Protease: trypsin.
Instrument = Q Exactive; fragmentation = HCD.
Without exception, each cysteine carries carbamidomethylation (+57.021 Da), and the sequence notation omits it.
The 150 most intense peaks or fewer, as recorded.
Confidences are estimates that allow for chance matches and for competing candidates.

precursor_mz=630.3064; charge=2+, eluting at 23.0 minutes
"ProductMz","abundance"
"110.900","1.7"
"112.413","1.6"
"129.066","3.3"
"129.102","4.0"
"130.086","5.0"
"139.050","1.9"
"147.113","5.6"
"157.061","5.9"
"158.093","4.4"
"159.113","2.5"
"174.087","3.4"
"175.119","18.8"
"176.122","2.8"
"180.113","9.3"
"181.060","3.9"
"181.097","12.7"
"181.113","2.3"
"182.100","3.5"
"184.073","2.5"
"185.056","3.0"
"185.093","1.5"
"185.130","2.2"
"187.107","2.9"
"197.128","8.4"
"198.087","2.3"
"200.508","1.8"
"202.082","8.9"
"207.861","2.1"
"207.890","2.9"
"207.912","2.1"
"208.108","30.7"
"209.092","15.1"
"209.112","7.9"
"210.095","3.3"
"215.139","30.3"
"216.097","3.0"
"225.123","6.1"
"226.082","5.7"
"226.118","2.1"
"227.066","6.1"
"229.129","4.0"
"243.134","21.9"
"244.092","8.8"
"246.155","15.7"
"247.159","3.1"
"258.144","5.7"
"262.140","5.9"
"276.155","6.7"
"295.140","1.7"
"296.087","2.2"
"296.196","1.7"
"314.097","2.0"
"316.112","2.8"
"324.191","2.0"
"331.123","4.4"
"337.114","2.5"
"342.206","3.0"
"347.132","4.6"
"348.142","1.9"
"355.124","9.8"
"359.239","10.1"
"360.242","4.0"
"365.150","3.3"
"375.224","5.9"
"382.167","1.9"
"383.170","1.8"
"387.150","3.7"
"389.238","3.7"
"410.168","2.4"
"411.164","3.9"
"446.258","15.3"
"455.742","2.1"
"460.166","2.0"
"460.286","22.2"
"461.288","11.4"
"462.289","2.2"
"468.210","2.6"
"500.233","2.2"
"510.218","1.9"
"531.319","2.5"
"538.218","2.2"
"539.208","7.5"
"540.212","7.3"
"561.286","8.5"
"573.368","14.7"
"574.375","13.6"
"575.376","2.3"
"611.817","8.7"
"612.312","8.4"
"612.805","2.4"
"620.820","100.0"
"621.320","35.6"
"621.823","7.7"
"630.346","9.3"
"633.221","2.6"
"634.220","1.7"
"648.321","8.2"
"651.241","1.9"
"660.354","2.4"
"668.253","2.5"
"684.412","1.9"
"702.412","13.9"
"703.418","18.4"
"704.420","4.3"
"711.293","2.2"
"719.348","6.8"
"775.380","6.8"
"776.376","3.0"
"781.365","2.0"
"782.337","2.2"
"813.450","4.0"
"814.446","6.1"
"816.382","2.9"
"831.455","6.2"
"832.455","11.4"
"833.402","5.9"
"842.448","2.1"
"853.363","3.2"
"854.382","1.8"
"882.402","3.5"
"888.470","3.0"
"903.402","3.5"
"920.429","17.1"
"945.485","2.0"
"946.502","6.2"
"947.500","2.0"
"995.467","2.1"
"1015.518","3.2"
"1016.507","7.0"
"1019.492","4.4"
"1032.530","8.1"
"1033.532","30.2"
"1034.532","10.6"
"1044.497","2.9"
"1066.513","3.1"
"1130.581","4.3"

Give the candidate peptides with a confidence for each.
  QDQLDEAAIEK, 90%

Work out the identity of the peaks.
129.102: y1-18, 130.086: y1-17, 147.113: y1, 216.097: a2, 226.082: b2-18, 227.066: b2-17, 244.092: b2, 258.144: y2-18, 276.155: y2, 355.124: b3-17, 389.238: y3, 460.286: y4, 461.288: y4 iso1, 462.289: y4 iso2, 468.210: b4-17, 531.319: y5, 660.354: y6, 711.293: b6-18, 775.380: y7, 782.337: b7-18, 853.363: b8-18, 888.470: y8, 1016.507: y9